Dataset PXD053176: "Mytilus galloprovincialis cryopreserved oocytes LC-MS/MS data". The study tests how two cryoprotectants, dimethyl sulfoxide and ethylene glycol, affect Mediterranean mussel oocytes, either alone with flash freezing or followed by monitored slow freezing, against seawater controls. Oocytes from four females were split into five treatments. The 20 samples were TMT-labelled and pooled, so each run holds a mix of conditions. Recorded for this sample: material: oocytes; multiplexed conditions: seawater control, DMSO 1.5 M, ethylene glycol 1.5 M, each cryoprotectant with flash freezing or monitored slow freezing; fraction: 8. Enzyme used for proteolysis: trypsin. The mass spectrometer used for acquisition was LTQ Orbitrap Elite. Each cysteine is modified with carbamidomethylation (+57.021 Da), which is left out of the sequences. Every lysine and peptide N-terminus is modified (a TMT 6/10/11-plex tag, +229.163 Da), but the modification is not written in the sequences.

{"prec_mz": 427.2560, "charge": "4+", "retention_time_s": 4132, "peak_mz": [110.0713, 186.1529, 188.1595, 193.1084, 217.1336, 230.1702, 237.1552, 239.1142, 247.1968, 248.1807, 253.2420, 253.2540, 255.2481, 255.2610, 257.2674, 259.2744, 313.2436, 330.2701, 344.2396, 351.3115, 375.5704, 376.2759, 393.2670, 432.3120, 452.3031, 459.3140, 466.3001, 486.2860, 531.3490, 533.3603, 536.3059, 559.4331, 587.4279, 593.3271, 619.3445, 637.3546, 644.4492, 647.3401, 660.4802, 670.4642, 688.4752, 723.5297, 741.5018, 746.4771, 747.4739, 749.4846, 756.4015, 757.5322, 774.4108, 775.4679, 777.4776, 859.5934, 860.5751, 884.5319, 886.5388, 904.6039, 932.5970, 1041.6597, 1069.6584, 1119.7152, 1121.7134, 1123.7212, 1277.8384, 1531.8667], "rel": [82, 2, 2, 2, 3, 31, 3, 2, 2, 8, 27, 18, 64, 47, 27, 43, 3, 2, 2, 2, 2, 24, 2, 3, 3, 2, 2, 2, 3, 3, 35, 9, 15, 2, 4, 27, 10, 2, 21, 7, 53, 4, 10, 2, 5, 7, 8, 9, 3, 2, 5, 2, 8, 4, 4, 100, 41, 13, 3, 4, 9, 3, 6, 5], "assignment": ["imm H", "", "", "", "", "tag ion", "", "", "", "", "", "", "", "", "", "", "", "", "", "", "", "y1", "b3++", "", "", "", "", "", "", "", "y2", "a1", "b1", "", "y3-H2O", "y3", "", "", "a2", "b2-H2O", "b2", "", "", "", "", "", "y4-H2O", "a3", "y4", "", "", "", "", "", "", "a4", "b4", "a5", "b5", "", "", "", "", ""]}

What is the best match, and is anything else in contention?
KTPFHTCK - 0.99

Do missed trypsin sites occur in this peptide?
The sequence shows 1: after K1.